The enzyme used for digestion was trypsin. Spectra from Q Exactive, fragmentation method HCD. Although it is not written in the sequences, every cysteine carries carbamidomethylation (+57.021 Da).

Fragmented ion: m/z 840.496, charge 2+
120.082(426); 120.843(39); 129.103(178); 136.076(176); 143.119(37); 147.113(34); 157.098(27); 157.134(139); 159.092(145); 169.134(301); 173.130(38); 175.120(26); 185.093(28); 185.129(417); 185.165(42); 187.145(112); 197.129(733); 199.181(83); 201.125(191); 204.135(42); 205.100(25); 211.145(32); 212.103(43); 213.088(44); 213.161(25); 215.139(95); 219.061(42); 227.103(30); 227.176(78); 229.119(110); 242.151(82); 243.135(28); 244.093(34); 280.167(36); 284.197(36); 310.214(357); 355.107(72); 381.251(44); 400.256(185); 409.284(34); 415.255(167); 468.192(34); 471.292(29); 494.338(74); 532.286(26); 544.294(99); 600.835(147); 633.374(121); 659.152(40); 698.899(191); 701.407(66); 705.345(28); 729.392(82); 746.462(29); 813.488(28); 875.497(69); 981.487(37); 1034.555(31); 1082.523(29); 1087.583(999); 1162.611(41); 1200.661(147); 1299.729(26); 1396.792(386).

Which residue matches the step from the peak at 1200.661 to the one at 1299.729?
Delta = 99.068; match: valine (V) (residue mass 99.068).

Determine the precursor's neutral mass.
Taking the proton mass 1.00728 off the m/z and then multiplying by 2 gives 1678.977 Da.

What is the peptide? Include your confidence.
  ALVPVLPDELPFTLR: 99%

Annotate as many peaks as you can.
120.082 is Imm-F; 157.134 is a2; 169.134 is int(VP-CO); 175.120 is y1; 185.093 is int(PD-CO); 185.129 is b2; 185.165 is int(LV-CO); 187.145 is int(TL-CO); 197.129 is int(VP); 211.145 is int(LP); 213.088 is int(PD); 213.161 is int(LV); 215.139 is int(TL); 243.135 is int(EL); 284.197 is b3; 310.214 is int(LVP); 381.251 is b4; 409.284 is int(LVPV); 544.294 is y9 2+; 600.835 is y10 2+; 633.374 is y5; 698.899 is y12 2+; 746.462 is y6; 875.497 is y7; 1087.583 is y9; 1200.661 is y10; 1299.729 is y11; 1396.792 is y12